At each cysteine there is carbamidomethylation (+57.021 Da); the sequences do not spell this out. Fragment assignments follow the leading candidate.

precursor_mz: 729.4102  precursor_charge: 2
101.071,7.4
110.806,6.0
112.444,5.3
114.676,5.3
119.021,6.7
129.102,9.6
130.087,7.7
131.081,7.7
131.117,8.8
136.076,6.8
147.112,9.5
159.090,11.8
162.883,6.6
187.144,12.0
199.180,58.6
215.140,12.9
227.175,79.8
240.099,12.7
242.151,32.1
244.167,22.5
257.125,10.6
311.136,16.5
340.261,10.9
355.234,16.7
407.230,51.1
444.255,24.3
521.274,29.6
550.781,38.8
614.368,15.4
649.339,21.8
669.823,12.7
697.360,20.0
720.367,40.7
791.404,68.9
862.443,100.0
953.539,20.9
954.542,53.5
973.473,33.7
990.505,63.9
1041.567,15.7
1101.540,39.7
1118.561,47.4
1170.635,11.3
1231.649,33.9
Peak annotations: 147.11 = y1 +K | 407.23 = y3 +PY | 521.27 = y4 +N | 649.34 = y5 +Q | 720.37 = y6 +A | 791.40 = y7 +A | 862.44 = y8 +A | 990.51 = y9 +Q | 1118.56 = y10 +Q | 1231.65 = y11 +L | 227.18 = b2 +LL | 340.26 = b3 +L | 129.10 = y1-H2O | 130.09 = y1-NH3 | 973.47 = y9-NH3 | 1101.54 = y10-NH3 | 199.18 = a2 | 242.15 = int. LQ | 257.13 = int. QQ | 355.23 = int. LLQ | 101.07 = immonium Q | 136.08 = immonium Y
Ranking:
1. LLLQQAAAQNPYK, 0.99
Modified residues: none; Monoisotopic mass: 1456.8038 Da; Explained intensity: 69%; Cleavages seen: 10 of 12; Organism: Toxoplasma gondii; Measured neutral mass: 1456.806 Da; Order not fixed by the main ion series: P11-Y12

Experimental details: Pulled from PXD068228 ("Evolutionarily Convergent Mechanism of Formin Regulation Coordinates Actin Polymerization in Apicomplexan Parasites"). This sample is of Toxoplasma gondii ME49 origin. Experimental condition: strain: ME49; extract: in-gel tryptic digest. The proteins were cleaved with trypsin. Data acquired on Orbitrap Eclipse.